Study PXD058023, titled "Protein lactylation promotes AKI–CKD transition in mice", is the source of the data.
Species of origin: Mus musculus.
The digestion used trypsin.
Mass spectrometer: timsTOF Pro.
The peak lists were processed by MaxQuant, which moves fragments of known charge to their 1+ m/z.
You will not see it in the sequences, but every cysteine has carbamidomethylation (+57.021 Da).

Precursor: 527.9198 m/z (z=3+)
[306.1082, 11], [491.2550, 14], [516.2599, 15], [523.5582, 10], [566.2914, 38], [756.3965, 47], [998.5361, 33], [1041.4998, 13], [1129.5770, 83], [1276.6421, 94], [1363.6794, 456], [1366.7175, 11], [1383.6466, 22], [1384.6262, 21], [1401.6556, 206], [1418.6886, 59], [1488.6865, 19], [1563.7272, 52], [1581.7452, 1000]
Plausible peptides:
#1 W[Dioxidation]SFMNKPSDGRPK | 0.40
#2 something else | 0.60
Neutral mass: 1580.738 Da
Fragment annotation: p (1581.7452), y12 (1363.6794), y11 (1276.6421), y10 (1129.5770), y7 (756.3965), y9 (998.5361), y9-NH3++ (491.2550), b2 (306.1082)